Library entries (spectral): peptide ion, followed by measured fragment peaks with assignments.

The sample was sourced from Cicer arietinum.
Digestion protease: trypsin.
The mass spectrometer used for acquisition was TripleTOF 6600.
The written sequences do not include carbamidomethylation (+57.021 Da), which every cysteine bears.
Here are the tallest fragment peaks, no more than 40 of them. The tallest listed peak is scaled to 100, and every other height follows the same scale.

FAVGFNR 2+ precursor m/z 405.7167
120.082, 46 "F immonium"
129.102, 3
130.083, 3
157.072, 2
157.106, 2
175.121, 6 "y1"
187.107, 3
191.118, 41 "a2"
219.113, 51 "b2"
261.131, 2
261.156, 2
273.157, 3
289.165, 5 "y2"
296.664, 5 "y5 2+"
318.178, 8 "b3"
436.234, 8 "y3"
476.236, 5
493.254, 84 "y4"
575.286, 5 "y5-NH3"
592.319, 100 "y5"
615.233, 5
663.359, 62 "y6"
711.390, 3
767.459, 1
810.521, 2
928.481, 1
1564.861, 1
Chance of being right: 99%

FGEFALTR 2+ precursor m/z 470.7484
120.082, 100 "F immonium"
186.118, 15
205.094, 23 "b2"
235.071, 8
235.103, 8
235.144, 8
262.128, 23
276.169, 15 "y2"
299.169, 8
299.213, 8
334.147, 31
389.261, 23
452.336, 15
453.345, 92
460.283, 31 "y4"
518.282, 15
607.354, 54 "y5"
718.382, 15 "y6-H2O"
726.436, 31
727.459, 54
736.399, 31 "y6"
793.426, 54 "y7"
940.547, 10
964.540, 6
1011.523, 6
1035.562, 15
1036.586, 7
Chance of being right: 99%